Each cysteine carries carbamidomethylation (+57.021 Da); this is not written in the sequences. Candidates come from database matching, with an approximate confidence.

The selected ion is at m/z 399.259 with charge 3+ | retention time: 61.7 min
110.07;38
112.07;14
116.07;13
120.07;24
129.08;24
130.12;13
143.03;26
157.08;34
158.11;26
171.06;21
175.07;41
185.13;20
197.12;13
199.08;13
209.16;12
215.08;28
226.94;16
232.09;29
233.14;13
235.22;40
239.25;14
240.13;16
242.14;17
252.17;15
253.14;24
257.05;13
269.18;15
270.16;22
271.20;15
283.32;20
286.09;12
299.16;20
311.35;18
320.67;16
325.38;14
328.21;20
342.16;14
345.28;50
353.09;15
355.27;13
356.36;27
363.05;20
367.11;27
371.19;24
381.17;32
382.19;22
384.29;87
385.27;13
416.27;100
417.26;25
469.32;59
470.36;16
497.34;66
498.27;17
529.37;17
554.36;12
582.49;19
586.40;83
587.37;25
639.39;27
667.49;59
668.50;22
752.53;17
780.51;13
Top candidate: IRNLLGLALGR
ID confidence: 0.99
Next best: none in contention
Mods: none
Monoisotopic mass: 1194.7561 Da
Share of listed intensity explained: 48%
Protein match: Ribonuclease P protein subunit p25-like protein (Rpp25l, Q99JH1)
Position in protein: 36-46
Organism: Mus musculus
Neutral mass: 1194.755 Da
Order not fixed by the main ion series: I1-R2
Assignments:
110.07;38 = ?
112.07;14 = ?
116.07;13 = ?
120.07;24 = ?
129.08;24 = ?
130.12;13 = ?
143.03;26 = ?
157.08;34 = y1-H2O
158.11;26 = ?
171.06;21 = ?
175.07;41 = y1
185.13;20 = ?
197.12;13 = ?
199.08;13 = ?
209.16;12 = ?
215.08;28 = ?
226.94;16 = ?
232.09;29 = y2
233.14;13 = ?
235.22;40 = ?
239.25;14 = ?
240.13;16 = ?
242.14;17 = ?
252.17;15 = b2-H2O
253.14;24 = ?
257.05;13 = ?
269.18;15 = ?
270.16;22 = b2
271.20;15 = ?
283.32;20 = ?
286.09;12 = ?
299.16;20 = ?
311.35;18 = ?
320.67;16 = ?
325.38;14 = ?
328.21;20 = y3-NH3
342.16;14 = ?
345.28;50 = y3
353.09;15 = ?
355.27;13 = ?
356.36;27 = ?
363.05;20 = ?
367.11;27 = ?
371.19;24 = ?
381.17;32 = ?
382.19;22 = ?
384.29;87 = b3
385.27;13 = b3 13C
416.27;100 = y4
417.26;25 = y4 13C
469.32;59 = a4
470.36;16 = ?
497.34;66 = b4
498.27;17 = b4 13C
529.37;17 = y5
554.36;12 = ?
582.49;19 = ?
586.40;83 = y6
587.37;25 = y6 13C
639.39;27 = ?
667.49;59 = b6
668.50;22 = b6 13C
752.53;17 = ?
780.51;13 = b7

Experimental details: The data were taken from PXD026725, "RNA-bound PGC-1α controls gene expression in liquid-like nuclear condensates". Sample species: Mus musculus. The protein sample was treated with trypsin for digestion. Fragment masses are of low resolution, good to about 0.5 m/z.